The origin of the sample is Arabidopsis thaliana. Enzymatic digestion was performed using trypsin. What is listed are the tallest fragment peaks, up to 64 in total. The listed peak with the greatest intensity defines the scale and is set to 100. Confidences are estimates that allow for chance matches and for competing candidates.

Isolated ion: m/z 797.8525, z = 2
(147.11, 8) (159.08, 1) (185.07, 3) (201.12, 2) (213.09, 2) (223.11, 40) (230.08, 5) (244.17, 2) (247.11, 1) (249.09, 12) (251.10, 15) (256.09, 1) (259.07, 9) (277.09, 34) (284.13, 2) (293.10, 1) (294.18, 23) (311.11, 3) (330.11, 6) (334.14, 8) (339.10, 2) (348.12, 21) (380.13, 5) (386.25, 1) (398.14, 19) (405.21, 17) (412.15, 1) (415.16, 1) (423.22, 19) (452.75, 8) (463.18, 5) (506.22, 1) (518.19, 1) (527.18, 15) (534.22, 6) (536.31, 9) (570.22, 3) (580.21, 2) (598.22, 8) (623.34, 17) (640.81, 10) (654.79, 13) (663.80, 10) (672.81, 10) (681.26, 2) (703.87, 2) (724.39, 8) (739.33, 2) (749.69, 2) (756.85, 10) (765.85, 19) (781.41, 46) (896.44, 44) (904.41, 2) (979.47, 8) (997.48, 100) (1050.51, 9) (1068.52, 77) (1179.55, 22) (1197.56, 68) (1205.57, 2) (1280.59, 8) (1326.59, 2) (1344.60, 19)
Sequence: SYM(+15.99)EATDGTSIEFK
Confidence in the match: very strong
Mass error: +2.3 ppm
Share of listed intensity explained: 88%
Cleavages seen: 12 of 13
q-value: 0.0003
Observed mass: 1593.690 Da
Matched peaks:
  147.11 y1
  159.08 GT internal
  201.12 SI internal
  223.11 a2
  249.09 M(+15.99)E-CO internal
  251.10 b2
  259.07 M(+15.99)E-H2O internal
  277.09 M(+15.99)E internal
  294.18 y2
  311.11 YM(+15.99) internal
  330.11 M(+15.99)EA-H2O internal
  334.14 b3-CH4SO
  348.12 M(+15.99)EA internal
  380.13 b3-H2O
  398.14 b3
  405.21 y3-H2O
  423.22 y3
  463.18 b4-CH4SO
  527.18 b4
  534.22 b5-CH4SO
  536.31 y4
  570.22 a5
  580.21 b5-H2O
  598.22 b5
  623.34 y5
  663.80 y12-H2O 2+
  681.26 b6-H2O
  724.39 y6
  765.85 precursor-CH4SO 2+
  781.41 y7
  896.44 y8
  979.47 y9-H2O
  997.48 y9
  1050.51 y10-H2O
  1068.52 y10
  1179.55 y11-H2O
  1197.56 y11
  1326.59 y12-H2O
  1344.60 y12